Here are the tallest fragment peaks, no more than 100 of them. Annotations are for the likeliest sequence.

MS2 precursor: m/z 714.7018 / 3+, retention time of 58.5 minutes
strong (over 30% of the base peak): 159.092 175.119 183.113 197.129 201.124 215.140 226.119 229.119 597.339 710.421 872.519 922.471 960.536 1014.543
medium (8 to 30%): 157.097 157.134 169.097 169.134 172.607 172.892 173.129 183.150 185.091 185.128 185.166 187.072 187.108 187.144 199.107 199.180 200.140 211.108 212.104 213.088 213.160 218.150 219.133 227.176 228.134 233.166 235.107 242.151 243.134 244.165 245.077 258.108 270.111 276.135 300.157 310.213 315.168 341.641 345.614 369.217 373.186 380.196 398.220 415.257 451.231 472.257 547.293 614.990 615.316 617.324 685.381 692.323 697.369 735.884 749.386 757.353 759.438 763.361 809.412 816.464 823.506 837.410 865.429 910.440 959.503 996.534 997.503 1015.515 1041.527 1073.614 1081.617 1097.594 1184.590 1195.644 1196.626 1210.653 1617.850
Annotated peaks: 200.140 (y2-H2O); 201.124 (a2); 211.108 (b2-H2O); 218.150 (y2); 229.119 (b2); 300.157 (b3); 597.339 (y5); 614.990 (y15^3+); 710.421 (y6); 735.884 (y12^2+); 809.412 (y13^2+); 823.506 (y7); 1195.644 (y10); 1617.850 (y13)
Candidates:
- EVAPQFFQDEQIIHELAK | almost certain, 99%
Mods: none; Formula: C98H148N24O30; Theoretical neutral mass: 2141.0793 Da; Precursor error: +2.0 ppm; Share of listed intensity explained: 20%; Stretches of unproven order: E1-V2, P4-Q5, F7-Q8, D9-Q11, H14-L16, A17-K18

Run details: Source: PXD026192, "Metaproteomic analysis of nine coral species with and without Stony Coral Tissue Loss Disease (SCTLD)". Conditions of this sample: organism: Pseudodiploria strigosa; material: coral nubbin (tissue with skeleton). Digest: trypsin. Analysis was carried out on Orbitrap Fusion Lumos.